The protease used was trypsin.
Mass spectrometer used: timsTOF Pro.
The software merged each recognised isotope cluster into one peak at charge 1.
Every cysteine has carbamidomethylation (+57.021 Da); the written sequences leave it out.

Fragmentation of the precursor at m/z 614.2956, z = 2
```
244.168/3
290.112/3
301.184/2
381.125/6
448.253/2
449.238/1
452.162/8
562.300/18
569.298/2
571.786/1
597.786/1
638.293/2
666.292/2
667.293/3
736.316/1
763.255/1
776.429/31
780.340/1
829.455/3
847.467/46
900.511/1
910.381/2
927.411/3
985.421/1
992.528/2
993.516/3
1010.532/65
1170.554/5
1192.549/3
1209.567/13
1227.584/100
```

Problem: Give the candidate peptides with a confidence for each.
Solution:
#1 GCYAK[hydroxyisobutyryl]NFGPK | 0.90

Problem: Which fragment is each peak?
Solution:
mz,ion
244.168,y2
301.184,y3
381.125,b3
448.253,y4
449.238,YAK[hydroxyisobutyryl] internal
452.162,b4
562.300,y5
666.292,b5
776.429,y6
780.340,b6
847.467,y7
910.381,b7-NH3
927.411,b7
993.516,y8-NH3
1010.532,y8
1170.554,y9
1227.584,precursor

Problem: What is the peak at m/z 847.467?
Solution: Ion: y7. m/z: 847.467. Corresponds to the last 7 residues (AKNFGPK), charge 1+.

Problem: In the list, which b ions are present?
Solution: b3, b4, b5, b6 and b7.

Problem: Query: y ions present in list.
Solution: y2, y3, y4, y5, y6, y7, y8 and y9.